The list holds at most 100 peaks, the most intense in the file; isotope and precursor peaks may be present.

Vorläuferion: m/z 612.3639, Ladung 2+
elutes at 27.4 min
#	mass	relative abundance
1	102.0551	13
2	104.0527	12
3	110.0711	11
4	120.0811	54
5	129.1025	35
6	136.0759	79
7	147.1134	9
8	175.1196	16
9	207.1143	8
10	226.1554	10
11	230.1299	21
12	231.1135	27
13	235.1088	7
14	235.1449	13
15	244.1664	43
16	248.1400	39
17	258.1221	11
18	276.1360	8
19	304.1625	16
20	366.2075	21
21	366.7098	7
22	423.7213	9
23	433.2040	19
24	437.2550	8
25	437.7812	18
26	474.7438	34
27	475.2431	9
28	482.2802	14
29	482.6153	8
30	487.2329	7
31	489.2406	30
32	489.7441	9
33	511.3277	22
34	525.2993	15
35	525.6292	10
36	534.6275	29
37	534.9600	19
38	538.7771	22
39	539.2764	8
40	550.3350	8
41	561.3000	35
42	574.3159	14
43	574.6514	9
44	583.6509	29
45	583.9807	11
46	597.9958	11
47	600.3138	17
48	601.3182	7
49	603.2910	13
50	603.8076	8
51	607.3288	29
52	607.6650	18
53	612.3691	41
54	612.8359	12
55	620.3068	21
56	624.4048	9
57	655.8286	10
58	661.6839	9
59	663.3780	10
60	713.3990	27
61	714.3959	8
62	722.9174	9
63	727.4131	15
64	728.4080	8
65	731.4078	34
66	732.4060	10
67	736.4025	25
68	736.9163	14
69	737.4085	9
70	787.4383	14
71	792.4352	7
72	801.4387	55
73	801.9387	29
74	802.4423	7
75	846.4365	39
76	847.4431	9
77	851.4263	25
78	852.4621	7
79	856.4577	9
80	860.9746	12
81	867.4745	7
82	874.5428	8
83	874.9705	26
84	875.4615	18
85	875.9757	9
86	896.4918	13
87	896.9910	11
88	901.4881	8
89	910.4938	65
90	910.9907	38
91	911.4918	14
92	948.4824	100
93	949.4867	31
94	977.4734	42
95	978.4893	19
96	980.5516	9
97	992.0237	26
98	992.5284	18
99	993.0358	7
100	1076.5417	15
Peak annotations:
147.11 → y1
244.17 → y2
511.33 → y5
624.40 → y6
874.54 → y8
437.78 → y8++
487.23 → b4
600.31 → b5
713.40 → b6
867.47 → b8
980.55 → b9
129.10 → y1-H2O
226.16 → y2-H2O
792.44 → b7-H2O
110.07 → imm(H)
136.08 → imm(Y)
601.32 → b5 iso1
714.40 → b6 iso1
Peptide: VSYHLIPGLPK (confidence 0.99)
Formula: C59H94N14O14; Precursor mass error: +4.8 ppm; Intensity explained: 17%; Species: Methanococcus maripaludis; Observed mass: 1222.713 Da; Residues the ladder does not order: V1-Y3, P7-G8
Looks chimeric with: QFPDGEIYVR, 2+, precursor 612.31. Ions: y1 175.12, b2 276.14, y4 550.34, y6 736.40, y7 851.43, y8 948.48

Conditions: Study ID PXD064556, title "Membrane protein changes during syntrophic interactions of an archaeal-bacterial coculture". Species listed for the study: Nitratidesulfovibrio vulgaris str. Hildenborough and Methanococcus maripaludis S2. Proteins were cut into peptides with trypsin. Spectra were recorded on Orbitrap Exploris 480 using HCD fragmentation.